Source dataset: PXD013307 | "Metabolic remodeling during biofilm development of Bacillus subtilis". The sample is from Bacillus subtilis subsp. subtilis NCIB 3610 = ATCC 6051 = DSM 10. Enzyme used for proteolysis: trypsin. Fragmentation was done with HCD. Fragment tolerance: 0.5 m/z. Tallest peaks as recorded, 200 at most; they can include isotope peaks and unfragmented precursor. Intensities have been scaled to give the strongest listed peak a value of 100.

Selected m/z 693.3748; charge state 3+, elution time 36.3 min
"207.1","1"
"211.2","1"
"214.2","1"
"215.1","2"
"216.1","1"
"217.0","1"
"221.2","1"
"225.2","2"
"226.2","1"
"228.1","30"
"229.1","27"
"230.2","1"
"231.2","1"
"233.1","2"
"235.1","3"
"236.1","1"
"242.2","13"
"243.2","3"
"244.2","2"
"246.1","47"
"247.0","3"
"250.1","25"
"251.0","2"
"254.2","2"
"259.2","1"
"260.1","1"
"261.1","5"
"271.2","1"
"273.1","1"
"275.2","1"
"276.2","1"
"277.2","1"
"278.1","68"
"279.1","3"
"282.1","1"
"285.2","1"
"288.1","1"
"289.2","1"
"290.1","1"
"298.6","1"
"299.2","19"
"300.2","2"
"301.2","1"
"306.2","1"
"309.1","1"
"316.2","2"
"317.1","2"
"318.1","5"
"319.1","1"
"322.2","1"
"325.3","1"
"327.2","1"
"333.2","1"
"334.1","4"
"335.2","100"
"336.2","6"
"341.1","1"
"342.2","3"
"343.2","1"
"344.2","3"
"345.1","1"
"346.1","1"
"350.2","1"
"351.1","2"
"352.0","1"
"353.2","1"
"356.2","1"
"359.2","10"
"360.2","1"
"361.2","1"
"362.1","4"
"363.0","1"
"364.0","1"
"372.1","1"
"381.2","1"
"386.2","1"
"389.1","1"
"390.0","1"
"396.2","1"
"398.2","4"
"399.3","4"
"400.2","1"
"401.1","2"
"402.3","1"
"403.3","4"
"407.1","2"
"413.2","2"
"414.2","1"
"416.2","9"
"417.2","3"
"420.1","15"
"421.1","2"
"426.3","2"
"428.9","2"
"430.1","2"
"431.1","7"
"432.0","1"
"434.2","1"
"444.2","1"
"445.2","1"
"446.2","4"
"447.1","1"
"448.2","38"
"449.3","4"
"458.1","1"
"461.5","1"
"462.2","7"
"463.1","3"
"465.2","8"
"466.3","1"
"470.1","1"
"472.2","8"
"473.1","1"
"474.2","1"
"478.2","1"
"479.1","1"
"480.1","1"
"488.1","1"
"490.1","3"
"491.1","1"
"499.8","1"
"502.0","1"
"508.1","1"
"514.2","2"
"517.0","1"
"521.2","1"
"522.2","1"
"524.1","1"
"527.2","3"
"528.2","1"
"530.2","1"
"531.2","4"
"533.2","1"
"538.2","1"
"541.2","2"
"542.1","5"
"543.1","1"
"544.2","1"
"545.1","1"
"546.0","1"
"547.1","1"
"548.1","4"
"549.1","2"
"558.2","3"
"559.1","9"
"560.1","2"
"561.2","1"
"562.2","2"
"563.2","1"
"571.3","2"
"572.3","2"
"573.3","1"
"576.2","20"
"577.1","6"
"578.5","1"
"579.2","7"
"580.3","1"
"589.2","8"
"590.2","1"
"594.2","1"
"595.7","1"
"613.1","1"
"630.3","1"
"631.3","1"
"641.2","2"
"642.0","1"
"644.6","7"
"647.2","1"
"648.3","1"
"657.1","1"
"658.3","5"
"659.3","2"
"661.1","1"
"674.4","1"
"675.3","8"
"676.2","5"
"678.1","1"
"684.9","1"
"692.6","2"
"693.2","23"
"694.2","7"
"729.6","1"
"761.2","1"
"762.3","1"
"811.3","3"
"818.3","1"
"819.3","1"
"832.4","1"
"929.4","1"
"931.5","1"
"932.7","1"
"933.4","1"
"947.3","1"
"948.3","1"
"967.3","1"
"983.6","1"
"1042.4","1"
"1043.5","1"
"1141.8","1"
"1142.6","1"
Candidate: ITGWYAVPDKEGPHPAIVK
Match probability: 0.90
Elemental formula: C98H148N24O26 | Monoisotopic mass: 2077.0997 Da | Explained intensity: 11% | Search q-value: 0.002 | Taxon: Bacillus subtilis
Ion assignments:
y2-H2O: 228.1
y2: 246.1
y3: 359.2
y3 iso1: 360.2
y5: 527.2